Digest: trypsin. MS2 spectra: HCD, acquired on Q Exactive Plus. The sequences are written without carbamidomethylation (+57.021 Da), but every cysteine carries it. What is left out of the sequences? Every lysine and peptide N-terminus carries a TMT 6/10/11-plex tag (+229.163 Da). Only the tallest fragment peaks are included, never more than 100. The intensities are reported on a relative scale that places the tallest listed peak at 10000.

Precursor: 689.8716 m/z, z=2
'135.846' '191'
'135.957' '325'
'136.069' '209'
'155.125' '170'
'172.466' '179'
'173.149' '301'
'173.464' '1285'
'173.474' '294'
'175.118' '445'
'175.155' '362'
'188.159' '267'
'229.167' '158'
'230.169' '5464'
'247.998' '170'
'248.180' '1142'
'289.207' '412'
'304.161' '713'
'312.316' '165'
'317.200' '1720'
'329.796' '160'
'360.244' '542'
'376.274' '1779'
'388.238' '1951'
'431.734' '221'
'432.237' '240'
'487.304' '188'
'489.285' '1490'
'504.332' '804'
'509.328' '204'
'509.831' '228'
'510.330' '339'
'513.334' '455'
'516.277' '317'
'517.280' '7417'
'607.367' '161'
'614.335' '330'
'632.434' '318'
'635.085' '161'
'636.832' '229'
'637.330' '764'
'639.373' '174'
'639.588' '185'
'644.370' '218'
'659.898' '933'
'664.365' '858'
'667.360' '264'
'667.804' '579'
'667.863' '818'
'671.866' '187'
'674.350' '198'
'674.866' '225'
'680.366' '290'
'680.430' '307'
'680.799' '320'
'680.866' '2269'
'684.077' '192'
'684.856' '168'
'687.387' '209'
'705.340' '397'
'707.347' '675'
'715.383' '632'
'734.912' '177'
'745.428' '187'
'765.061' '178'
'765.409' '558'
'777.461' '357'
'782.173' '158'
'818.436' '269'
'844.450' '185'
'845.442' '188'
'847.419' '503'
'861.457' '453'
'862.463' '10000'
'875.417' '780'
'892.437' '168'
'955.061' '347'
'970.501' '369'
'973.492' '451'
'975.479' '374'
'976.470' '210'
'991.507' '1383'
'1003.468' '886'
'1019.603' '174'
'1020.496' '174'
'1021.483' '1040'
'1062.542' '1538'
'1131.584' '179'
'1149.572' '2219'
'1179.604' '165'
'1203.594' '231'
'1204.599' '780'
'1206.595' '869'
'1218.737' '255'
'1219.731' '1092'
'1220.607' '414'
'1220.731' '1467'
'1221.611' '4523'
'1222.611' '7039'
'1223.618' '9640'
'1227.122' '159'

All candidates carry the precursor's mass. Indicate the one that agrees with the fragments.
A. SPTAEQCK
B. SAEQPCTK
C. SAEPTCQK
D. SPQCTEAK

C. The b and y ion matches total 6 for A, 9 for B, 15 for C and 4 for D.

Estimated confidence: 0.99
Fragment assignments: y5 862.463 | b3 517.280 | cleaved tag 230.169 | precursor-H2O++ 680.866 | b2 388.238 | y1 376.274 | b1 317.200 | y7 1062.542 | a3 489.285 | y6 991.507 | b7 1003.468 | y3 664.365 | y2 504.332 | b6 875.417 | b5 715.383 | y4 765.409 | a2 360.244 | a6 847.419 | y6-H2O 973.492 | a1 289.207 | a7 975.479 | b4 614.335 | y5++ 13C 432.237 | y5++ 431.734 | a5 687.387 | y2-NH3 487.304 | y5-NH3 845.442 | y5-H2O 844.450